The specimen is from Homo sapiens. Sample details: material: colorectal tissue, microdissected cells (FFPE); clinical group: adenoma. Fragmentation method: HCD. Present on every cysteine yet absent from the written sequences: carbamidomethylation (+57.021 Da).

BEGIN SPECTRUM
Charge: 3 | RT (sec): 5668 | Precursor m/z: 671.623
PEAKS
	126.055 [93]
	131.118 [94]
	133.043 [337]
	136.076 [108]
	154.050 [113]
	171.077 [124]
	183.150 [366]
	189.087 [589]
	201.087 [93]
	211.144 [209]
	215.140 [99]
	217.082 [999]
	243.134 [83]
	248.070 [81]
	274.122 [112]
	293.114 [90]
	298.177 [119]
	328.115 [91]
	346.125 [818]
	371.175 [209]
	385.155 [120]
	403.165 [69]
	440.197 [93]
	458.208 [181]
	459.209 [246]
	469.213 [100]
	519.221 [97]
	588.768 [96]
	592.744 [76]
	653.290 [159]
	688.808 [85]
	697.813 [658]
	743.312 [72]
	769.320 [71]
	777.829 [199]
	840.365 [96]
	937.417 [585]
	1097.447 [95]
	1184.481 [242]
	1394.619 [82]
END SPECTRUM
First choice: SEELCPLSCPPHSHYEA
Chance of being right: 0.99
Bond coverage: 10 of 16
Protein: IgGFc-binding protein (FCGBP, Q9Y6R7)
Position in protein: 1128-1144
Species: Homo sapiens
Precursor neutral mass: 2011.847 Da
Residues whose order the peaks leave open: S1-E2, P6-L7, H12-S13, H14-A17
Peak annotations: 133.043: imm. C(cam) | 136.076: imm. Y | 183.150: int PL-CO | 189.087: a2 | 201.087: y2-H2O | 211.144: int PL | 215.140: int EL-CO | 217.082: b2 | 243.134: int EL | 248.070: int SC | 274.122: int LC | 293.114: int YE | 298.177: int PLS | 328.115: b3-H2O | 346.125: b3 | 371.175: int LCP | 385.155: int ELC-H2O | 403.165: int ELC | 458.208: int CPLS | 459.209: b4 | 469.213: y8++ | 519.221: y4 | 592.744: y10++ | 688.808: y12-H2O++ | 697.813: y12++ | 743.312: y6 | 777.829: y13++ | 840.365: y7 | 937.417: y8 | 1097.447: y9 | 1184.481: y10 | 1394.619: y12